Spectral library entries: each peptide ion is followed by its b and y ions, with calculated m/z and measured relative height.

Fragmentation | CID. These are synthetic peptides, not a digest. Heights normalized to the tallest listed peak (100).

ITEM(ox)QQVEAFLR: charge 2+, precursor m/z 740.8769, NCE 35
215.139 ... 1% b(2)
288.203 ... 26% y(2)
344.182 ... 3% b(3)
431.743 ... 1% y(7)^2
435.271 ... 52% y(3)
491.217 ... 7% b(4)
495.772 ... 2% y(8)^2
506.309 ... 68% y(4)
569.290 ... 21% y(9)^2
619.276 ... 9% b(5)
633.811 ... 38% y(10)^2
635.351 ... 100% y(5)
684.335 ... 38% y(11)^2
734.420 ... 48% y(6)
747.334 ... 2% b(6)
846.403 ... 27% b(7)
862.478 ... 41% y(7)
975.445 ... 21% b(8)
990.537 ... 37% y(8)
1046.482 ... 21% b(9)
1137.572 ... 27% y(9)
1193.551 ... 18% b(10)
1266.615 ... 12% y(10)
1306.635 ... 13% b(11)
1367.662 ... 2% y(11)

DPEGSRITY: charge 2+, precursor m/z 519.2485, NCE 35
182.081 ... 27% y(1)
213.087 ... 18% b(2)
276.661 ... 1% y(4)^2
283.129 ... 39% y(2)
321.646 ... 3% b(6)^2
342.130 ... 37% b(3)
348.687 ... 1% y(6)^2
378.188 ... 7% b(7)^2
396.213 ... 6% y(3)
399.151 ... 8% b(4)
413.209 ... 7% y(7)^2
428.712 ... 79% b(8)^2
461.735 ... 48% y(8)^2
486.183 ... 7% b(5)
552.314 ... 14% y(4)
639.346 ... 24% y(5)
642.284 ... 15% b(6)
696.367 ... 100% y(6)
755.368 ... 62% b(7)
825.410 ... 29% y(7)
856.416 ... 62% b(8)
922.463 ... 1% y(8)

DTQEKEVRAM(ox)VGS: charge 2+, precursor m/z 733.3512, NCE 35
217.082 ... 1% b(2)
262.140 ... 1% y(3)
345.140 ... 3% b(3)
366.164 ... 1% b(6)^2
368.195 ... 1% y(7)^2
409.175 ... 1% y(4)
415.698 ... 1% b(7)^2
474.183 ... 15% b(4)
480.212 ... 4% y(5)
493.749 ... 1% b(8)^2
496.763 ... 3% y(9)^2
529.267 ... 2% b(9)^2
561.285 ... 4% y(10)^2
602.785 ... 15% b(10)^2
625.314 ... 3% y(11)^2
636.313 ... 23% y(6)
652.319 ... 26% b(11)^2
675.838 ... 100% y(12)^2
680.830 ... 13% b(12)^2
735.382 ... 2% y(7)
830.389 ... 13% b(7)
864.424 ... 39% y(8)
986.490 ... 12% b(8)
992.519 ... 27% y(9)
1057.527 ... 10% b(9)
1121.562 ... 13% y(10)
1204.563 ... 2% b(10)
1249.620 ... 1% y(11)
1303.631 ... 1% b(11)
1360.653 ... 1% b(12)

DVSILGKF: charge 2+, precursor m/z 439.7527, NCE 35
166.086 ... 25% y(1)
215.103 ... 33% b(2)
289.189 ... 1% y(5)^2
294.181 ... 4% y(2)
302.135 ... 7% b(3)
332.705 ... 2% y(6)^2
351.203 ... 45% y(3)
357.213 ... 6% b(7)^2
382.239 ... 1% y(7)^2
415.219 ... 16% b(4)
464.287 ... 41% y(4)
528.303 ... 36% b(5)
577.371 ... 11% y(5)
585.324 ... 6% b(6)
664.403 ... 100% y(6)
713.419 ... 53% b(7)

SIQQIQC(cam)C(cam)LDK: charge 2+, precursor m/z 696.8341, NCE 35
201.123 ... 2% b(2)
262.140 ... 7% y(2)
329.182 ... 10% b(3)
348.146 ... 1% y(5)^2
375.224 ... 6% y(3)
412.175 ... 1% y(6)^2
457.241 ... 15% b(4)
468.717 ... 2% y(7)^2
535.254 ... 24% y(4)
570.325 ... 41% b(5)
596.776 ... 80% y(9)^2
653.318 ... 3% y(10)^2
695.285 ... 1% y(5)
698.383 ... 1% b(6)
823.344 ... 100% y(6)
858.414 ... 8% b(7)
936.428 ... 32% y(7)
1018.444 ... 4% b(8)
1064.486 ... 42% y(8)
1131.529 ... 11% b(9)
1192.545 ... 11% y(9)
1246.555 ... 11% b(10)

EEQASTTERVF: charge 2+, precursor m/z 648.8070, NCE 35
259.092 ... 5% b(2)
265.155 ... 23% y(2)
326.177 ... 1% y(5)^2
387.151 ... 24% b(3)
420.217 ... 3% y(7)^2
421.256 ... 52% y(3)
458.188 ... 16% b(4)
516.733 ... 41% b(9)^2
519.764 ... 23% y(9)^2
545.220 ... 13% b(5)
550.298 ... 36% y(4)
566.267 ... 100% b(10)^2
584.286 ... 13% y(10)^2
651.346 ... 1% y(5)
747.316 ... 6% b(7)
752.394 ... 58% y(6)
839.426 ... 89% y(7)
876.358 ... 5% b(8)
910.463 ... 38% y(8)
1032.459 ... 30% b(9)
1038.521 ... 12% y(9)
1131.528 ... 5% b(10)
1167.564 ... 1% y(10)

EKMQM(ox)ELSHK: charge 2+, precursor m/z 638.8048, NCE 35
258.145 ... 7% b(2)
284.172 ... 15% y(2)
307.169 ... 4% y(5)^2
371.204 ... 26% y(3)
389.185 ... 8% b(3)
453.707 ... 2% b(7)^2
484.288 ... 30% y(4)
497.223 ... 6% b(8)^2
517.244 ... 12% b(4)
565.752 ... 100% b(9)^2
574.284 ... 36% y(9)^2
613.330 ... 76% y(5)
664.279 ... 2% b(5)
760.366 ... 16% y(6)
793.322 ... 7% b(6)
888.424 ... 22% y(7)
906.406 ... 6% b(7)
993.438 ... 14% b(8)
1019.465 ... 51% y(8)
1130.497 ... 23% b(9)
1147.560 ... 2% y(9)

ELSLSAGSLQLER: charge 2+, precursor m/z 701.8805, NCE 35
243.134 ... 4% b(2)
304.162 ... 6% y(2)
330.166 ... 5% b(3)
373.214 ... 1% y(6)^2
417.246 ... 12% y(3)
437.243 ... 1% y(8)^2
443.250 ... 4% b(4)
480.759 ... 4% y(9)^2
530.282 ... 8% b(5)
537.301 ... 8% y(10)^2
545.304 ... 17% y(4)
580.817 ... 31% y(11)^2
601.319 ... 12% b(6)
637.359 ... 3% y(12)^2
658.341 ... 17% b(7)
658.388 ... 17% y(5)
745.373 ... 18% b(8)
745.420 ... 18% y(6)
802.442 ... 100% y(7)
858.457 ... 4% b(9)
873.479 ... 59% y(8)
960.511 ... 53% y(9)
986.515 ... 4% b(10)
1073.595 ... 11% y(10)
1099.599 ... 2% b(11)
1160.627 ... 17% y(11)
1228.642 ... 3% b(12)
1273.711 ... 1% y(12)

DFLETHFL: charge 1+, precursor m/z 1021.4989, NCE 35
376.187 ... 1% b(3)
416.229 ... 9% y(3)
505.229 ... 1% b(4)
517.277 ... 7% y(4)
606.277 ... 4% b(5)
646.320 ... 4% y(5)
743.336 ... 37% b(6)
759.404 ... 6% y(6)
890.404 ... 100% b(7)
906.472 ... 17% y(7)

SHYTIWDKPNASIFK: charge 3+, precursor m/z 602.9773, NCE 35
225.098 ... 12% b(2)
245.108 ... 1% b(4)^2
283.171 ... 1% y(5)^2
294.181 ... 2% y(2)
340.192 ... 1% y(6)^2
388.162 ... 10% b(3)
388.719 ... 10% y(7)^2
407.265 ... 1% y(3)
452.766 ... 9% y(8)^2
489.209 ... 2% b(4)
494.297 ... 1% y(4)
510.280 ... 2% y(9)^2
516.251 ... 1% b(8)^2
565.334 ... 1% y(5)
602.293 ... 1% b(5)
603.319 ... 1% y(10)^2
621.799 ... 1% b(10)^2
657.317 ... 1% b(11)^2
659.861 ... 7% y(11)^2
679.377 ... 3% y(6)
700.833 ... 2% b(12)^2
710.385 ... 25% y(12)^2
757.375 ... 2% b(13)^2
776.430 ... 23% y(7)
788.373 ... 3% b(6)
791.917 ... 100% y(13)^2
830.910 ... 3% b(14)^2
860.446 ... 1% y(14)^2
903.400 ... 8% b(7)
904.525 ... 6% y(8)
1019.552 ... 2% y(9)
1031.495 ... 1% b(8)
1128.547 ... 1% b(9)
1205.631 ... 1% y(10)
1242.590 ... 1% b(10)
1313.627 ... 1% b(11)
1318.715 ... 1% y(11)
1400.659 ... 1% b(12)
1419.763 ... 1% y(12)
1513.743 ... 1% b(13)